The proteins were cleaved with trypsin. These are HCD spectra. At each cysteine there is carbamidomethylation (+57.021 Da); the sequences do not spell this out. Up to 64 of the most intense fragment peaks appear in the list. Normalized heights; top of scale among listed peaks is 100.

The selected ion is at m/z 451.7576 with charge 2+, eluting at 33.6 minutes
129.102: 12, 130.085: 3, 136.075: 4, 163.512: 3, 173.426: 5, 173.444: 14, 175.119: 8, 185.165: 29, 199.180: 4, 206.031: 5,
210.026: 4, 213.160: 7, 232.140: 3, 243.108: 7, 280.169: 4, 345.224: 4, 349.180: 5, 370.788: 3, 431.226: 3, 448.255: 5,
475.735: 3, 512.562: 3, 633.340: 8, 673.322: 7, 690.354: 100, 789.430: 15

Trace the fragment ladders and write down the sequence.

For the precursor at m/z 451.7576 in charge state 2+, the neutral mass is 901.501 Da.

y series, reading in from the C-terminus, initial value water plus a proton (19.018):
y1 175.119: +156.101 = R
y3 349.180: +174.061 = possibly S + S
y4 448.255: +99.075 = V
y6 633.340: +185.085 = a mass that would fit A + N, or G + Q
y7 690.354: +57.014 = G
y8 789.430: +99.076 = V
From the end of the y ladder to the whole peptide (MH+): 113.08 = L/I

Result: LVG{185.085}V{174.061}R, incomplete where a mass is shown. I and L are not distinguished.

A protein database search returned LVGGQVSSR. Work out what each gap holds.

GQ weighs 185.080, for the gap of 185.085.
SS weighs 174.064, for the gap of 174.061.
The whole peptide comes to 901.498 Da, against 901.501 measured.

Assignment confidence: 99%
Matched peaks:
y1 175.119
a2 185.165
b2 213.160
int GGQ 243.108
y3 349.180
y4-NH3 431.226
y4 448.255
y6 633.340
y7-NH3 673.322
y7 690.354
y8 789.430